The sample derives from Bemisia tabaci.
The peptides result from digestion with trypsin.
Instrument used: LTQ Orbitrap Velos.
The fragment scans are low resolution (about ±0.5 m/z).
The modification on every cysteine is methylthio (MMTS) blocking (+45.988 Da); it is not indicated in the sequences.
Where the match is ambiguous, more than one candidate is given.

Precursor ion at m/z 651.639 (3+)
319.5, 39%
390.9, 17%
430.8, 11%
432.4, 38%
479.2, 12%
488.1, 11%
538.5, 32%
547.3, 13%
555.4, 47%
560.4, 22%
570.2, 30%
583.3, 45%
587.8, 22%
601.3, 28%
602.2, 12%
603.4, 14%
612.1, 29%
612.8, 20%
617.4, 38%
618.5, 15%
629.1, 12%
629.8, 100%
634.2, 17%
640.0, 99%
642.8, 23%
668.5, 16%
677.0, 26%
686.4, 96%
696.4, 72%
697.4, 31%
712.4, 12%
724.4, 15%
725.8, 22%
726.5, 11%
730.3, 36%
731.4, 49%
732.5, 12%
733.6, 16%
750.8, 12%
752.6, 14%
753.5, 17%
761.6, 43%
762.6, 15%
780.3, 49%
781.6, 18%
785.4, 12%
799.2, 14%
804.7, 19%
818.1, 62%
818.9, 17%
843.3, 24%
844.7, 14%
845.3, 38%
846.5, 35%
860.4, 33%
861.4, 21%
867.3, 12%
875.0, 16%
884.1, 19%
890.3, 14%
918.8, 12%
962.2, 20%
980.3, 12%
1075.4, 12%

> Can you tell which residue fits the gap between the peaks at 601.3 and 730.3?
The step is 129.0; glutamate (E) has residue mass 129.0 and matches it.

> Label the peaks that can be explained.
{"y4": 432.4, "y6": 560.4, "y7": 617.4, "y8": 731.4, "y9": 860.4, "y9^2": 430.8, "y13^2": 677.0, "y14^2": 733.6, "y17^2": 884.1, "b6": 601.3, "b7": 730.3, "b10^2": 547.3, "b14^2": 725.8, "b15^2": 761.6, "b16^2": 818.1, "b6-H2O": 583.3, "b7-H2O": 712.4, "b6+i": 602.2, "y7+i": 618.5, "y8+i": 732.5}

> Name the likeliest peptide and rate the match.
{"VSATELECTIENGGALGSR": "99%"}

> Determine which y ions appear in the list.
y4, y6, y7, y8, y9, y13, y14 and y17.

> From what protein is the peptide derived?
Pyruvate kinase (BEMITA_LOCUS14266, A0A9P0CFM9), residues 232 to 250 (other genes whose proteins hold it: 1).

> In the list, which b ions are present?
b6, b7, b10, b14, b15 and b16.

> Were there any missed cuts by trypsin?
No missed cleavages.